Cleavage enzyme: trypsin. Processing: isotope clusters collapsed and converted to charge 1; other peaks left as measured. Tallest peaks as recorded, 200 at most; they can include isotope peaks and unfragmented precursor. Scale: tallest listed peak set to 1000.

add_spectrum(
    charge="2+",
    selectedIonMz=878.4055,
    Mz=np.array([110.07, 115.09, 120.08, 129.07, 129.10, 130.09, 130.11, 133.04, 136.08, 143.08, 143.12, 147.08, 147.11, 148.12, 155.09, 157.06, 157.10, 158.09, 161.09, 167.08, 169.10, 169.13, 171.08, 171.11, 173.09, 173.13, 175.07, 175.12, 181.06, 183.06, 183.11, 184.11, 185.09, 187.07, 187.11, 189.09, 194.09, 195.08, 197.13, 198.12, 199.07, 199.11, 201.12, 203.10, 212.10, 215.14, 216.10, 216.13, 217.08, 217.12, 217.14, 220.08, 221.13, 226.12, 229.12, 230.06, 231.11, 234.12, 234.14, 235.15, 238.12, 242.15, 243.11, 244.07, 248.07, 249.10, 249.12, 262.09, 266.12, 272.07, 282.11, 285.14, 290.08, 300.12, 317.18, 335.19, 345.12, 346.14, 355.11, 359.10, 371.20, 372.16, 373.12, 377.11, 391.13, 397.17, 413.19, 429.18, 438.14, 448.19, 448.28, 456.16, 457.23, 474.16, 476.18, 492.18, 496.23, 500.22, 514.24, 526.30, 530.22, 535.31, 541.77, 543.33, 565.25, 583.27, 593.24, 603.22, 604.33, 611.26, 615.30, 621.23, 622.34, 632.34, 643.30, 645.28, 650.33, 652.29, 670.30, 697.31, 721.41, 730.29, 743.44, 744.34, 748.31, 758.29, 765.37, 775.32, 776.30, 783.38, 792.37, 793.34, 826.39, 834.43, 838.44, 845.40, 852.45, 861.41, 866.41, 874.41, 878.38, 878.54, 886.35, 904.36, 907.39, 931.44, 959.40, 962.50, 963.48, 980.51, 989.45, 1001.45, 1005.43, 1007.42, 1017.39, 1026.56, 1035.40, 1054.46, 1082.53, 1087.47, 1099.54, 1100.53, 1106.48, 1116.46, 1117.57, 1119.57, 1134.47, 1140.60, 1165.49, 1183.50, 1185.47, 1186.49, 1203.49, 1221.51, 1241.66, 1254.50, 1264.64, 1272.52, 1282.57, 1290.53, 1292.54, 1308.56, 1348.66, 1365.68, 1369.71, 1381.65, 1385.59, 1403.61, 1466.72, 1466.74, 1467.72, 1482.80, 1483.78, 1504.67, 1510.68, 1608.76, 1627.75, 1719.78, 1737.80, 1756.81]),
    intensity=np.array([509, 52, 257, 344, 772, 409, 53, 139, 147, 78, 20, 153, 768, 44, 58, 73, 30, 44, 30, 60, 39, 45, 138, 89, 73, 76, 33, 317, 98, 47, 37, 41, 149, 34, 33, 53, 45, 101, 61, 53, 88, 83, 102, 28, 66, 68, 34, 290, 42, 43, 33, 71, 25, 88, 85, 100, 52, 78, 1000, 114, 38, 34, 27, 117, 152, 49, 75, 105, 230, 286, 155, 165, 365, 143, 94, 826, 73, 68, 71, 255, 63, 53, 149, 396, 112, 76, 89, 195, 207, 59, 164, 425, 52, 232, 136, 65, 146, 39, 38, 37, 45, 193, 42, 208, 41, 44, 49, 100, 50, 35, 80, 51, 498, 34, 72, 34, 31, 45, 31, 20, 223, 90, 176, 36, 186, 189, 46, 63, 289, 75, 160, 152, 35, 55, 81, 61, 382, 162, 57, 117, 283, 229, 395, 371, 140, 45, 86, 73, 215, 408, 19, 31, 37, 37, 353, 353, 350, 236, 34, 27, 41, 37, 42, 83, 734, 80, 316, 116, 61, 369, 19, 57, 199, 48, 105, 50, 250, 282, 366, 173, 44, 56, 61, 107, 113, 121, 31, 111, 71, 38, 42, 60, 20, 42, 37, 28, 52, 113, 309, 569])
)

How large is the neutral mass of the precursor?
1754.796 Da, from (m/z − 1.00728) × 2.

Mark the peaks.
y1 = 147.11, y2 = 234.14, y3 = 335.19, y4 = 448.28, y5 = 535.31, y6 = 622.34, y7 = 721.41, y8 = 852.45, y9 = 980.51, y10 = 1117.57, y11 = 1264.64, y12 = 1365.68, y13 = 1466.72, b2 = 290.08, b3 = 391.13, b4 = 492.18, b6 = 776.30, b7 = 904.36, b8 = 1035.40, b9 = 1134.47, b10 = 1221.51, b10 2+ = 611.26, y1-H2O = 129.10, y1-NH3 = 130.09, y2-H2O = 216.13, y2-NH3 = 217.12, y3-H2O = 317.18, y6-H2O = 604.33, y9-H2O = 962.50, y9-NH3 = 963.48, y12-NH3 = 1348.66, y14-H2O = 1608.76, b2-H2O = 272.07, b3-H2O = 373.12, b4-H2O = 474.16, b5-H2O = 621.23, b6-H2O = 758.29, b7-H2O = 886.35, b8-H2O = 1017.39, b9-H2O = 1116.46, b10-H2O = 1203.49, b11-H2O = 1290.53, b12-H2O = 1403.61, b13-H2O = 1504.67, a2 = 262.09, a6 = 748.31, a9 = 1106.48, int. SS-CO = 147.08, int. SS-H2O = 157.06, int. TS-CO = 161.09, int. VS-H2O = 169.10, int. TS-H2O = 171.08, int. SL-CO = 173.13, int. SS = 175.07, int. SL-H2O = 183.11, int. TT-H2O = 185.09, int. VS = 187.11, int. TS = 189.09, int. LT-H2O = 197.13, int. SL = 201.12, int. TT = 203.10, int. LT = 215.14, int. TF-CO = 221.13, int. MV = 231.11, int. TF = 249.12, int. HQ = 266.12, int. FH = 285.14, int. HQM = 397.17, int. FHQ = 413.19, int. HQMV = 496.23, int. TFHQ = 514.24, Imm-H = 110.07, Imm-F = 120.08, Imm-C(cam) = 133.04, y1-H2O M+1 = 130.11, y1 M+1 = 148.12, y2-H2O M+1 = 217.14, y2 M+1 = 235.15, y13 M+1 = 1467.72

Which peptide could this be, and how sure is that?
EC(+57.02)TTFHQMVSSLTSK
Confidence: 99%

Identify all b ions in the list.
b2, b3, b4, b6, b7, b8, b9 and b10.

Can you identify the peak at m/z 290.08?
mz=290.08; ion=b2; description=the first 2 residues (EC), charge 1+

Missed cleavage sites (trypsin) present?
Missed sites: 0.